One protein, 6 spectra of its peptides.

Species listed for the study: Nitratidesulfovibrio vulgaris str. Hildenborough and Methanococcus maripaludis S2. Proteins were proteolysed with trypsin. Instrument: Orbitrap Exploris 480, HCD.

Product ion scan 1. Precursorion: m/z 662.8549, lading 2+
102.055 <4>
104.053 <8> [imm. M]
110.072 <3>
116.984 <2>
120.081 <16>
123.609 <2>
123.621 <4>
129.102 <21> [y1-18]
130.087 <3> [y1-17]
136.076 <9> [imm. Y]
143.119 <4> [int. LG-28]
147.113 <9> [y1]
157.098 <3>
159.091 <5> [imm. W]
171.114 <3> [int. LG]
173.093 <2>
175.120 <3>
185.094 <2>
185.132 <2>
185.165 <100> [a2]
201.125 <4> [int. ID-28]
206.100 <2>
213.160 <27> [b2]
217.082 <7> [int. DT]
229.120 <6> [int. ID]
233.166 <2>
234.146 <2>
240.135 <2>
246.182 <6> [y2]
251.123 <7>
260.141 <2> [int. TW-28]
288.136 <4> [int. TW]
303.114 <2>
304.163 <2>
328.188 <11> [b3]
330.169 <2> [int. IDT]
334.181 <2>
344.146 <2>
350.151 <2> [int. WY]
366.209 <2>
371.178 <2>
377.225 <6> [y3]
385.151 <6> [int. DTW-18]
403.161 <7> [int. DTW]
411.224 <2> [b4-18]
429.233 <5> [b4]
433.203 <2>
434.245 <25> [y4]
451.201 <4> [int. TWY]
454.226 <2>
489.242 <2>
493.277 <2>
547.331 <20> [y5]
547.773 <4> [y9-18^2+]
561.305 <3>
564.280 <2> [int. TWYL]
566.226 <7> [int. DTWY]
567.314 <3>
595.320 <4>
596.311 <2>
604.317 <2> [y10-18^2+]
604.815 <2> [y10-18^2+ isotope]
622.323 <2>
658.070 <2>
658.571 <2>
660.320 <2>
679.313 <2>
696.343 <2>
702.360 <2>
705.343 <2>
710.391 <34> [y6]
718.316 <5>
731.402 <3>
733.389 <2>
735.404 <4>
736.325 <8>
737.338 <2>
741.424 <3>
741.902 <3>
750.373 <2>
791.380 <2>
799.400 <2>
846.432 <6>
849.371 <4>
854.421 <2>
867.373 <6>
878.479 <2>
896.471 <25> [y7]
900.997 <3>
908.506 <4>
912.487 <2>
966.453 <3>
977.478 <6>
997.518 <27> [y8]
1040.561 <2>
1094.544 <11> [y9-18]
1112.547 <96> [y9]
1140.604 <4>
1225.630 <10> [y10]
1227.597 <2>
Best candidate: VIDTWYLGMVK
Confidence: very high, 99%

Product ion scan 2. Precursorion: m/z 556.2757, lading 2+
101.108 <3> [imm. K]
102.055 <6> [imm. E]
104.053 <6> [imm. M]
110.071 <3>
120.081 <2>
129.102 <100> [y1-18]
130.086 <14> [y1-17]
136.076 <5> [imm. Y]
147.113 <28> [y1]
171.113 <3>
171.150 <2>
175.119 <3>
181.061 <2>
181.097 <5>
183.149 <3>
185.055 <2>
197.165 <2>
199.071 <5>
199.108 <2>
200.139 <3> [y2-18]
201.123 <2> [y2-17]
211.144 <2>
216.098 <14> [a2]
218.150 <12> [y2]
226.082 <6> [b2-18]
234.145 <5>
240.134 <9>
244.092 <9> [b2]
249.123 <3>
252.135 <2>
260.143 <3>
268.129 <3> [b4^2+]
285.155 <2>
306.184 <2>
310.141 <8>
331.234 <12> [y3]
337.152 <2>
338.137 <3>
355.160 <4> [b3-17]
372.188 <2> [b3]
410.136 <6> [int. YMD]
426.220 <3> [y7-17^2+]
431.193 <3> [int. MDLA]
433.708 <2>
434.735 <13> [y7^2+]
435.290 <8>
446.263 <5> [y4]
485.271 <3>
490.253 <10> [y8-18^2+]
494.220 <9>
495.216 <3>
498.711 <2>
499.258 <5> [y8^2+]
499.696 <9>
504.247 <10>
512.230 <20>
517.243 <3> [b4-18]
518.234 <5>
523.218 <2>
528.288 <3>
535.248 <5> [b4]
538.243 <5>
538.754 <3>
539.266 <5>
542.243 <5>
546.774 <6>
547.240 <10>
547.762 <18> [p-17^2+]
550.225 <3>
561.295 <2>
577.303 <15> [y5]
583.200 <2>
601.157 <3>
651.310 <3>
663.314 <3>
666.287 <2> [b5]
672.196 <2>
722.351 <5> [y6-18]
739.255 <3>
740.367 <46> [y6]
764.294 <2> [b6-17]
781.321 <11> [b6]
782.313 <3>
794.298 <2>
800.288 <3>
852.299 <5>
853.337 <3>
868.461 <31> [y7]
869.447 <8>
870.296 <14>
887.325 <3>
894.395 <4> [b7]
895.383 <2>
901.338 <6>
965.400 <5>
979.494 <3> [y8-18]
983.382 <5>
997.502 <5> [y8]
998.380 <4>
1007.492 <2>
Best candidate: NEKYMDLAK
Confidence: very high, 99%

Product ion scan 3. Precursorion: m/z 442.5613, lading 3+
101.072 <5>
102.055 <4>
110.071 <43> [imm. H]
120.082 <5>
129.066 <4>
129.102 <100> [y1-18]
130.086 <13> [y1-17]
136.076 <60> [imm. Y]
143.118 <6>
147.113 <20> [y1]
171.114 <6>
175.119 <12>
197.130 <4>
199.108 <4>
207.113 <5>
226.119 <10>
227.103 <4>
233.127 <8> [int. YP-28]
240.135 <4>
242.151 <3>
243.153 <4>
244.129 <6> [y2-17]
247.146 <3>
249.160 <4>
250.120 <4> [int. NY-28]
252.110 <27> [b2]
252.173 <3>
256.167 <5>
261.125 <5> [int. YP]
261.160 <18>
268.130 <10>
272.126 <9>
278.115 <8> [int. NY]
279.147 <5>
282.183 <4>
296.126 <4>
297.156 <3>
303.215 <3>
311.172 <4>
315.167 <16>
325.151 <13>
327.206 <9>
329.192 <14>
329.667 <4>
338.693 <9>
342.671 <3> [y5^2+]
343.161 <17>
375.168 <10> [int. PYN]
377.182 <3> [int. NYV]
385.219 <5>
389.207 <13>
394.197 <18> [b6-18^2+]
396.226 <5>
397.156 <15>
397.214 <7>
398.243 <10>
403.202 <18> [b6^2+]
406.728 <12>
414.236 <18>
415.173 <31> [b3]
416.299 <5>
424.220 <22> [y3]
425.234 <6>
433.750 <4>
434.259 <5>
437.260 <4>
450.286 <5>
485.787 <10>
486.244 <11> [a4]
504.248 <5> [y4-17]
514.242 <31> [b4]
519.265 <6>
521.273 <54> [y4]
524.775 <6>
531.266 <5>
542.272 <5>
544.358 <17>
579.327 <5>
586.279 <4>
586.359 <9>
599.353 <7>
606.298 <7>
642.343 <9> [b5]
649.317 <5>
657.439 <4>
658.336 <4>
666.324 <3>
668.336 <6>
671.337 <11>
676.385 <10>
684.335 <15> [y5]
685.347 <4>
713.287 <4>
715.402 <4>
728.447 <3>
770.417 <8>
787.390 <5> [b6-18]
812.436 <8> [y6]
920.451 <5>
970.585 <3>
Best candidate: HNYVKYPYNK
Confidence: very high, 99%

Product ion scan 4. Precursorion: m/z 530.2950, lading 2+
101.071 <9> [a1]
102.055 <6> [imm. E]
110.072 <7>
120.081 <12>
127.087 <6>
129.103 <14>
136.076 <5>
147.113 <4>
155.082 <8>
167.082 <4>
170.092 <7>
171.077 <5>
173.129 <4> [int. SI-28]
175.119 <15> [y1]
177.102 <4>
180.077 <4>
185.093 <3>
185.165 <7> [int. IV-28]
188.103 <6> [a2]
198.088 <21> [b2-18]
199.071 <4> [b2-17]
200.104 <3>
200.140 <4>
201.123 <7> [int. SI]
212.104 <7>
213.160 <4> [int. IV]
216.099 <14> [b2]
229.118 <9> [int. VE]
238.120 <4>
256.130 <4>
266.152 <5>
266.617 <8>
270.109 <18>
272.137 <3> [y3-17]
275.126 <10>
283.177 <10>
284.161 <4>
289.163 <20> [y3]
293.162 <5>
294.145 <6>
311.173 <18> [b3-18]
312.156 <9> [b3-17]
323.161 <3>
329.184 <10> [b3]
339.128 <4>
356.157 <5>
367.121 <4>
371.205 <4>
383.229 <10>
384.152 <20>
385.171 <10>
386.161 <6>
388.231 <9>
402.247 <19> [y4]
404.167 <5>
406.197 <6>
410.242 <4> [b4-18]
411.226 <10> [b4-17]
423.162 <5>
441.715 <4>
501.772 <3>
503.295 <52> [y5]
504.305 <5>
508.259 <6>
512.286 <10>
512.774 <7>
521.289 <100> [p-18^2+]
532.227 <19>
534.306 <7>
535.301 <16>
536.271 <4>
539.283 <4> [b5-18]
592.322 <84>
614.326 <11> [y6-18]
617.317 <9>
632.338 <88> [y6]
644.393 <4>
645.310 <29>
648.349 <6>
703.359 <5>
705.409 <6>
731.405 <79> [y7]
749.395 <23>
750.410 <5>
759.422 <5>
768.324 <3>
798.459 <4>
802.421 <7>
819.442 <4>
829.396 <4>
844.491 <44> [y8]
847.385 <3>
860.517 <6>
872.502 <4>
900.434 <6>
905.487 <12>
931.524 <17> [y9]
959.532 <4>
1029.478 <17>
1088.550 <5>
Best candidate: QSIVETIGGR
Confidence: very high, 99%

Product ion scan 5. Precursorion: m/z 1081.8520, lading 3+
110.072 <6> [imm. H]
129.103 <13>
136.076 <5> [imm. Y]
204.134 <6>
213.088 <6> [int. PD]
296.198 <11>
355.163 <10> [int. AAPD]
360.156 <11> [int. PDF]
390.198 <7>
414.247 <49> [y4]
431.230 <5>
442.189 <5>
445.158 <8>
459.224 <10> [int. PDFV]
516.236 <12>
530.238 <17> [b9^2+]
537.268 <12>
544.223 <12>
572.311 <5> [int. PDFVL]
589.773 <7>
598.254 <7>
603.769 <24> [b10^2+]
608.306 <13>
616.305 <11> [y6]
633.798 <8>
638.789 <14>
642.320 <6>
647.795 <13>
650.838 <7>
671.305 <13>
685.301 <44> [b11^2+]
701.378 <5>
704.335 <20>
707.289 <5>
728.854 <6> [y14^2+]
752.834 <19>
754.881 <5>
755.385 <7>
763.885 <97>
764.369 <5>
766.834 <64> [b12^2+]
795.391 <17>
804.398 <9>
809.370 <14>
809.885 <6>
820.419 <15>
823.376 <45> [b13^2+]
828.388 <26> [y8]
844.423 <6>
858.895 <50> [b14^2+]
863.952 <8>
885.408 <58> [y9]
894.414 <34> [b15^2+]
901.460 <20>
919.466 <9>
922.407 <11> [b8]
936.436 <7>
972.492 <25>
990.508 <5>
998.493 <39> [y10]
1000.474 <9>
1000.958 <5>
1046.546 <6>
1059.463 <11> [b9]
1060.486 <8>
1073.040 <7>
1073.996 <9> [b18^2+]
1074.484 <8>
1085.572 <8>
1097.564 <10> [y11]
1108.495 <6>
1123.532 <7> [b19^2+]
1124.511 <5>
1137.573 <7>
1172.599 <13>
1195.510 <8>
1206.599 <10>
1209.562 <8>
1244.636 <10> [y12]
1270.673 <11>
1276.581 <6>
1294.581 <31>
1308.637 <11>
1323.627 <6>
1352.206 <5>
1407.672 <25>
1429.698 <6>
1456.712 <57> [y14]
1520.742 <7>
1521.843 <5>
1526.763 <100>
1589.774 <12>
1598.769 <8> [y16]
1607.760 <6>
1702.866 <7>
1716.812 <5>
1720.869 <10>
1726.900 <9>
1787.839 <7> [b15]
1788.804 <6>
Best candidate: NMMHSHALHFYYLAAPDFVLGPDSDPAAR
Confidence: very high, 99%

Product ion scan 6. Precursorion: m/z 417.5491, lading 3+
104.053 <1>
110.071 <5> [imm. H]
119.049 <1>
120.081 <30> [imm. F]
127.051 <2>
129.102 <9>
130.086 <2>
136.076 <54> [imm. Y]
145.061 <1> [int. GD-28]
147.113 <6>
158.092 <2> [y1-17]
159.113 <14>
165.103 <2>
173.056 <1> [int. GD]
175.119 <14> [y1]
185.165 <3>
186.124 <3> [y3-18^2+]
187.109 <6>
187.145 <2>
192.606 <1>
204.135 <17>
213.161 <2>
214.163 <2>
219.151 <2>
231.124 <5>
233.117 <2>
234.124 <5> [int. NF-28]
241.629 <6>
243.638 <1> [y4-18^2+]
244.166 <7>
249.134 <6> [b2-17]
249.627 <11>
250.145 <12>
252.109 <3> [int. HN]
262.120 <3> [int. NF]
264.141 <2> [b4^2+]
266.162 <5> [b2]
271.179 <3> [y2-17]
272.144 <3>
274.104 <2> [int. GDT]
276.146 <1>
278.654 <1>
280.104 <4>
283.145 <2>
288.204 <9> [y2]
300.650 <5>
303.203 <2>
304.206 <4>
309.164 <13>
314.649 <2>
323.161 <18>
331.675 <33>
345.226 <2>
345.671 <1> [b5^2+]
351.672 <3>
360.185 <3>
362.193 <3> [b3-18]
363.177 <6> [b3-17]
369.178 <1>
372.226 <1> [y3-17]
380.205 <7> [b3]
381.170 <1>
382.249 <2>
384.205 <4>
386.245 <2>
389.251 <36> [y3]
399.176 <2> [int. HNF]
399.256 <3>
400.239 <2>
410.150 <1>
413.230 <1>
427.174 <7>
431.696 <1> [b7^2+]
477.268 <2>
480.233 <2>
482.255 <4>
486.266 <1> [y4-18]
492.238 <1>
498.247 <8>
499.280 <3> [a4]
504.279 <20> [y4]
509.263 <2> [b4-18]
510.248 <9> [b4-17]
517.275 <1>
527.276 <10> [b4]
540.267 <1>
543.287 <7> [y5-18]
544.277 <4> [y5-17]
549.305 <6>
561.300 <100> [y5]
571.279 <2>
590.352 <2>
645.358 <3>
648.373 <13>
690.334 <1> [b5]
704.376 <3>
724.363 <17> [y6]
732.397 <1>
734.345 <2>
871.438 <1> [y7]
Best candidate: KHNFYGDTLR
Confidence: very high, 99%

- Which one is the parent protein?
  F420-non-reducing hydrogenase subunit alpha (vhuA, Q6LWL5, Methanococcus maripaludis).

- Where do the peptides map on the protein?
  NMMHSHALHFYYLAAPDFVLGPDSDPAAR (99-127), QSIVETIGGR (151-160), NEKYMDLAK (206-214), VIDTWYLGMVK (218-228), KHNFYGDTLR (231-240), HNYVKYPYNK (268-277).

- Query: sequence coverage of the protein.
  79/418 residues (19%).